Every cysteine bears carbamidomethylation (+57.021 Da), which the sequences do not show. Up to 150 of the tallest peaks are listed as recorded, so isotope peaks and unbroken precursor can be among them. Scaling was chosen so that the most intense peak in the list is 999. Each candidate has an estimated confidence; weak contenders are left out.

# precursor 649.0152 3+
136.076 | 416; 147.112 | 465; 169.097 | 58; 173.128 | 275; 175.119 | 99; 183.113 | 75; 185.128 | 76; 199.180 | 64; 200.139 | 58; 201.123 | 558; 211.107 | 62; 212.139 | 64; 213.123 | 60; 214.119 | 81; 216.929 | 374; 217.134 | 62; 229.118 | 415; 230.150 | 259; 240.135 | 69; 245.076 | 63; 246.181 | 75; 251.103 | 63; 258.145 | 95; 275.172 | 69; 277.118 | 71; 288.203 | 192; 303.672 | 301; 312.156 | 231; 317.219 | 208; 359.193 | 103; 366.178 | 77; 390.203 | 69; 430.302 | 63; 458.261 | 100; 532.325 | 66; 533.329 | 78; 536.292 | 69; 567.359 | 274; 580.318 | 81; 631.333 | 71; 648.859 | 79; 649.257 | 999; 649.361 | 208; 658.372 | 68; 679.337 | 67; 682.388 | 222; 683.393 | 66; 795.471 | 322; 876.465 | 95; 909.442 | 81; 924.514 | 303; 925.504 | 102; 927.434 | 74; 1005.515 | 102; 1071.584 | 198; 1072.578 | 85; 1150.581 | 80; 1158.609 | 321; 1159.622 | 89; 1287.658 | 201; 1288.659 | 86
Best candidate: TKEVTVESFELDHIAVK (prob. 99%)
Formula: C87H141N21O29
Calculated monoisotopic mass: 1944.0204 Da
Cleavages seen: 14 of 16
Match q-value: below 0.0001
Taxon: Streptococcus mutans
Stretches of unproven order: T1-K2, T5-V6
Peak annotations:
- 147.112: y1
- 173.128: int. VT-CO
- 183.113: int. VT-H2O
- 185.128: int. IA
- 201.123: int. VT
- 211.107: int. EV-H2O
- 212.139: b2-H2O
- 213.123: b2-NH3
- 229.118: int. EV
- 230.150: b2
- 240.135: int. KE-H2O
- 246.181: y2
- 258.145: int. KE
- 277.118: int. FE
- 317.219: y3
- 359.193: b3
- 366.178: int. LDH
- 390.203: int. FEL
- 430.302: y4
- 458.261: b4
- 536.292: y9^2
- 567.359: y5
- 658.372: b6
- 682.388: y6
- 683.393: y6 iso1
- 795.471: y7
- 924.514: y8
- 1071.584: y9
- 1158.609: y10
- 1159.622: y10 iso1
- 1287.658: y11
- 1288.659: y11 iso1

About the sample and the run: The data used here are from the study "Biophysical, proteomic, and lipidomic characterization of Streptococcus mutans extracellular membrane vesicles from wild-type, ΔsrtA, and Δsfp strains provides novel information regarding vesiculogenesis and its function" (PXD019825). Origin (species): Streptococcus mutans serotype C. Conditions of this sample: material: cytoplasmic membrane; medium: Terleckyj defined medium; genotype: wild type. Protease for the digest: trypsin. Spectrometer: Q Exactive HF.